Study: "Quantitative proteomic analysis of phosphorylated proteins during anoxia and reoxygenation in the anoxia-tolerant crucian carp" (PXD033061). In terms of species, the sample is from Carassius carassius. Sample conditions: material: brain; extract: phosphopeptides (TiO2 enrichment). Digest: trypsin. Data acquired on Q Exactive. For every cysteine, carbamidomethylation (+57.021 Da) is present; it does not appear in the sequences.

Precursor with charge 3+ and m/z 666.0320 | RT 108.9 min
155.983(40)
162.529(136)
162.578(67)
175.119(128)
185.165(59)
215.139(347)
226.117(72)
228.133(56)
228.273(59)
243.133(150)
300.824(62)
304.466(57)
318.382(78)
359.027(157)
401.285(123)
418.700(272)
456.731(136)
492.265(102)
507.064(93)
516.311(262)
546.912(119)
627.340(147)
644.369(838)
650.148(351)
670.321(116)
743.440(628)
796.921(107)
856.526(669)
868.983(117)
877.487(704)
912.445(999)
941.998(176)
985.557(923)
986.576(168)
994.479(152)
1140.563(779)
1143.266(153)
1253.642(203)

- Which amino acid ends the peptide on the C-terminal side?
  Arginine [R].

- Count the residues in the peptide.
  17 amino acid residues.

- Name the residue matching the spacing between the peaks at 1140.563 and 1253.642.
  The distance between the peaks is 113.079, which fits the residue mass of leucine or isoleucine (L/I), 113.084.

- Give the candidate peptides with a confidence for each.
  LEAVRDNNVELVQDILR (almost certain)

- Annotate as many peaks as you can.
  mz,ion
175.119,y1
215.139,a2
228.133,int. VQ
243.133,b2
401.285,y3
456.731,b8^2
516.311,y4
644.369,y5
743.440,y6
856.526,y7
868.983,y15-NH3^2
877.487,y15^2
912.445,b8
941.998,y16^2
985.557,y8
994.479,b9-NH3
1140.563,b10
1253.642,b11

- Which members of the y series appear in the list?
  y1, y3, y4, y5, y6, y7, y8, y15 and y16.

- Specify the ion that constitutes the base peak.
  m/z 912.445 is labelled b8, which refers to the first 8 residues (LEAVRDNN), charge 1+.

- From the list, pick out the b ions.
  b2, b8, b10 and b11.